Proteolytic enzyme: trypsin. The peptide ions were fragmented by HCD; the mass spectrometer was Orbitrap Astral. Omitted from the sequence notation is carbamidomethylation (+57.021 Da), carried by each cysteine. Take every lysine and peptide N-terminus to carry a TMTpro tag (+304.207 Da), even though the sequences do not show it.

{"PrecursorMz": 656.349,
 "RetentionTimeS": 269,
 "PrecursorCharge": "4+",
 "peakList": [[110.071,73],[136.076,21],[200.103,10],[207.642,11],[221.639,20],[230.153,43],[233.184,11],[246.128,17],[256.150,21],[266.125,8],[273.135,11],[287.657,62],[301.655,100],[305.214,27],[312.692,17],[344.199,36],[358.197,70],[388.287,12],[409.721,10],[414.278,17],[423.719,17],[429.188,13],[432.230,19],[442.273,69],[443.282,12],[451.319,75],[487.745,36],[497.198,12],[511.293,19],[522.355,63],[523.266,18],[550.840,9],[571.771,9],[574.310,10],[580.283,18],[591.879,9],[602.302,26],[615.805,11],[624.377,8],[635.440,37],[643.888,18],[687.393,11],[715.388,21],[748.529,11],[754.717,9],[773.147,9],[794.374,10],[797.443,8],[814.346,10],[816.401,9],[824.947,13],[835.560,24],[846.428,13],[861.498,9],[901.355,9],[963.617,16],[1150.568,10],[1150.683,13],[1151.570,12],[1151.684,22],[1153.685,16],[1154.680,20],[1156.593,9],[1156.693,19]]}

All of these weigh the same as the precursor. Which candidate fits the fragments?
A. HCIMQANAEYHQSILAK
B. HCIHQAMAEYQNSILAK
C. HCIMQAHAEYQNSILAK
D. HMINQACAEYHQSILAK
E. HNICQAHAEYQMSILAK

Candidate A: HCIMQANAEYHQSILAK.

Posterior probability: 99%
Peak annotations: 301.66: b(2) 2+; 451.32: y(1); 110.07: H immonium; 358.20: b(3) 2+; 442.27: b(1); 522.36: y(2); 635.44: y(3); 487.75: b(5) 2+; 305.21: cleaved tag; 602.30: b(2); 835.56: y(5); 136.08: Y immonium; 715.39: b(3); 221.64: b(1) 2+; 580.28: b(7) 2+; 523.27: b(6) 2+; 414.28: a(1); 423.72: b(4) 2+; 963.62: y(6); 429.19: internal YHQ; 846.43: b(4); 824.95: y(12) 2+; 615.81: b(8) 2+; 748.53: y(4); 687.39: a(3); 574.31: a(2); 200.10: internal QA; 571.77: b(7)-NH3 2+; 550.84: y(7) 2+; 266.13: internal HQ